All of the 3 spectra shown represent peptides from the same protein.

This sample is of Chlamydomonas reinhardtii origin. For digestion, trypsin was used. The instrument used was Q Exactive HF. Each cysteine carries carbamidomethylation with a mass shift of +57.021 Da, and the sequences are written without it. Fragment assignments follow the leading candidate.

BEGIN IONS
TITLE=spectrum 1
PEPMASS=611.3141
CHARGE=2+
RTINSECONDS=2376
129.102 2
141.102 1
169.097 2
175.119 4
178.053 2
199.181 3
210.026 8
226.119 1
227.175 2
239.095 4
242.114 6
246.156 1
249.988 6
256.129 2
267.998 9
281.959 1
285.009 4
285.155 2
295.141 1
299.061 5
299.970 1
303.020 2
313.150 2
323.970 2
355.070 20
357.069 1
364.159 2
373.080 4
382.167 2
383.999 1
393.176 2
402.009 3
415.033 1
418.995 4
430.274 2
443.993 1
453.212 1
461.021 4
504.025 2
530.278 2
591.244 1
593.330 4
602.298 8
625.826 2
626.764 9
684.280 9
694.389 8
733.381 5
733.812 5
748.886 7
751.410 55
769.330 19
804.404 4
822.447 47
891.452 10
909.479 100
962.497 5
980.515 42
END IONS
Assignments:
909.479	y9+
751.410	y7+
822.447	y8+
980.515	y10+
694.389	y6+
242.114	b3+
962.497	y10-H2O+
175.119	y1+
530.278	y11-H2O++
169.097	internal PA
285.155	a4+
256.129	internal PAS
313.150	b4+
393.176	internal AGTY
430.274	y4+
141.102	internal PA-CO
226.119	internal GPA
453.212	b6-H2O+
295.141	b4-H2O+
246.156	y2+
Best hit: SGPASAGTYAIAR, confident

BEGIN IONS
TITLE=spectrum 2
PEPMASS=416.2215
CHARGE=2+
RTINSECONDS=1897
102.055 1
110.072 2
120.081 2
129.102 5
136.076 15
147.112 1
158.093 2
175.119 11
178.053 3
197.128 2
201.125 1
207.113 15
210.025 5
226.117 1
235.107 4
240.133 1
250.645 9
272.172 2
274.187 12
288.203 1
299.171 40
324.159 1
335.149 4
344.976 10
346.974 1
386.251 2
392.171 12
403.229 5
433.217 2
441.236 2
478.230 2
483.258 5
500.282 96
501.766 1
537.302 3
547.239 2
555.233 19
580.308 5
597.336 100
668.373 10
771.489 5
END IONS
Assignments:
597.336	y5+
500.282	y4+
299.171	y5++
207.113	a2+
136.076	immonium Y
274.187	y2+
175.119	y1+
668.373	y6+
250.645	y4++
483.258	y4-NH3+
580.308	y5-NH3+
403.229	y3+
235.107	b2+
158.093	y1-NH3+
102.055	immonium E
Best hit: YAPPEVR, confident

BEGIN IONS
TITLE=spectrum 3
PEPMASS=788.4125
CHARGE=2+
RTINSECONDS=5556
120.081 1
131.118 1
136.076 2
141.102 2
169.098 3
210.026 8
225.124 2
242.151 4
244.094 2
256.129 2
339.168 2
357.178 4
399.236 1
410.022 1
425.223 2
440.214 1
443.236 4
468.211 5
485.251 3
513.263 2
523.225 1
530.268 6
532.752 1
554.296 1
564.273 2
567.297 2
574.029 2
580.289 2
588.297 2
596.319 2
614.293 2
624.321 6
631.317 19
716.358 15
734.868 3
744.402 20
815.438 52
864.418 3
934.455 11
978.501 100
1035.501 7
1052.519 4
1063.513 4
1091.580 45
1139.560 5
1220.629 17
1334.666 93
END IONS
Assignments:
978.501	y10+
1334.666	y13+
815.438	y9+
1091.580	y11+
744.402	y8+
631.317	y7+
1220.629	y12+
530.268	y6+
468.211	b4-NH3+
242.151	b2+
357.178	internal NEL
443.236	y5+
136.076	immonium Y
614.293	y7-NH3+
339.168	b3-NH3+
244.094	internal NE
225.124	b2-NH3+
Best hit: LQNELYALTSGGGPR, confident

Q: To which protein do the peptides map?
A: Uncharacterized protein (CHLRE_09g412850v5, A0A2K3DFR9).

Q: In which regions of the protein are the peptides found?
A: SGPASAGTYAIAR (116-128), LQNELYALTSGGGPR (1022-1036), YAPPEVR (1037-1043).

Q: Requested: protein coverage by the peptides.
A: In residues: 35 of 1239, or 3%.